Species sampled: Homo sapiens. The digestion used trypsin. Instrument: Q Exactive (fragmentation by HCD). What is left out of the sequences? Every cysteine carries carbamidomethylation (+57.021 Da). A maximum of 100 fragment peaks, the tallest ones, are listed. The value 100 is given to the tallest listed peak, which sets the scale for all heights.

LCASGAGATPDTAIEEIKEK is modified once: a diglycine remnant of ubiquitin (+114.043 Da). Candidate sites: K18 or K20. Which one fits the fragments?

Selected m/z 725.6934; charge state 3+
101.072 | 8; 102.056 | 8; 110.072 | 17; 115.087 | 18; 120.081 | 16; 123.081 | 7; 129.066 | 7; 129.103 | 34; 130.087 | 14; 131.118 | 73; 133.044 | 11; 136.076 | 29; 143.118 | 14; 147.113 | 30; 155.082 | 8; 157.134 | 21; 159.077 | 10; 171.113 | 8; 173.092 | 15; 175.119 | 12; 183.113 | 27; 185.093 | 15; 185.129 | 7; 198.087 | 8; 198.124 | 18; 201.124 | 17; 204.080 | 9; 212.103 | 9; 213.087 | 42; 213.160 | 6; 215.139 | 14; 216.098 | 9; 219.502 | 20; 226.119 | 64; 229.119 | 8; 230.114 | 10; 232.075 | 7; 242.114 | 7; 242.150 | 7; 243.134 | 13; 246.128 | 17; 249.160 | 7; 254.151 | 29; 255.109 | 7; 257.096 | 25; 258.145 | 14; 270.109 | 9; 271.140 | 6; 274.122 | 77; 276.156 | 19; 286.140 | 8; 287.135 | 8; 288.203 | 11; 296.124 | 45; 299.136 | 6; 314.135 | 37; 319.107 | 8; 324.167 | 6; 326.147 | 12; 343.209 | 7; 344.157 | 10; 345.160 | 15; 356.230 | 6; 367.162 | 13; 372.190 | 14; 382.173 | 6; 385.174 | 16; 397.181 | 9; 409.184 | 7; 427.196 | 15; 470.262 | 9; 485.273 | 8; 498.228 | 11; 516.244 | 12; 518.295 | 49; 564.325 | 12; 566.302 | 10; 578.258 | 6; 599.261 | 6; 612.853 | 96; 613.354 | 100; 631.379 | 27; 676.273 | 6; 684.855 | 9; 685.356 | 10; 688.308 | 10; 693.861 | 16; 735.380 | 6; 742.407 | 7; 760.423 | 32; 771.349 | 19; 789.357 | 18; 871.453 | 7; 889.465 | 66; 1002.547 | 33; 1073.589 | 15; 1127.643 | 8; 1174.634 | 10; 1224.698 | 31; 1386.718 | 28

The site that agrees with y1 at 147.113 and y2 at 276.156 is K18 and not K20. Site assignment: K18 (LCASGAGATPDTAIEEIK(gg)EK).

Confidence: 0.99
Ion assignments:
102.056,E immonium
129.103,y1-H2O
130.087,y1-NH3
133.044,C(cam) immonium
147.113,y1
198.087,internal ASG-H2O
212.103,internal GAT-H2O
216.098,internal ASG
230.114,internal GAT
246.128,a2
258.145,y2-H2O
274.122,b2
276.156,y2
287.135,internal ASGA
296.124,internal TPD-H2O
314.135,internal TPD
319.107,internal CAS
345.160,b3
385.174,internal ATPD
485.273,internal EIK(gg)
518.295,y3
599.261,b7-H2O
631.379,y4
684.855,y11-H2O^2+
685.356,y11-H2O^2+ 13C
688.308,b8
693.861,y11^2+
735.380,y12-H2O^2+
742.407,y5-H2O
760.423,y5
771.349,b9-H2O
789.357,b9
871.453,y6-H2O
889.465,y6
1002.547,y7
1073.589,y8
1174.634,y9
1386.718,y11